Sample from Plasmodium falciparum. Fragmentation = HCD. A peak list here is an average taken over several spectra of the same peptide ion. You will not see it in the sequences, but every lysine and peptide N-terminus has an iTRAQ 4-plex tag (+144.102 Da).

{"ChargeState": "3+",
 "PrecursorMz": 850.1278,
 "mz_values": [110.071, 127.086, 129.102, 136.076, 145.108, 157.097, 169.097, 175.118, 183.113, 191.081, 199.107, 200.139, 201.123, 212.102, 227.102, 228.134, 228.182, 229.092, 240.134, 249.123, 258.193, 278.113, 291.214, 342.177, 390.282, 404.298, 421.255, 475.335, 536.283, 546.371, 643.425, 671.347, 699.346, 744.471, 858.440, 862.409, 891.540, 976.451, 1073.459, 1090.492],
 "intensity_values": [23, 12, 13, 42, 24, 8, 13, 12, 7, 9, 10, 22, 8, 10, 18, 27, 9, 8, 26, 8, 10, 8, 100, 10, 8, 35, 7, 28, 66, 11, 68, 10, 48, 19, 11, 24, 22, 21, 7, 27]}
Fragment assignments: y1 +K (291.214); y2 +I (404.298); y3 +A (475.335); y4 +A (546.371); y5 +P (643.425); y6 +T (744.471); y7 +F (891.540); b1 +I (258.193); b2 +Y (421.255); b3 +D (536.283); b4 +Y (699.346); b5 +Y (862.409); b6 +N (976.451); b7 +N (1090.492); b7-NH3 (1073.459); a4 (671.347); internal PA (169.097); internal TP (199.107); internal NI-CO (200.139); internal NI (228.134); internal NN (229.092); internal PAA (240.134); internal FT (249.123); internal YN (278.113); internal NNI (342.177); Y immonium (136.076); cleaved tag (145.108)
Hits:
  IYDYYNNINLNIFTPAAIK (confidence 99%)
Calculated mass: 2547.3617 Da; Matched intensity: 82%; Order taken from the database: I8-I12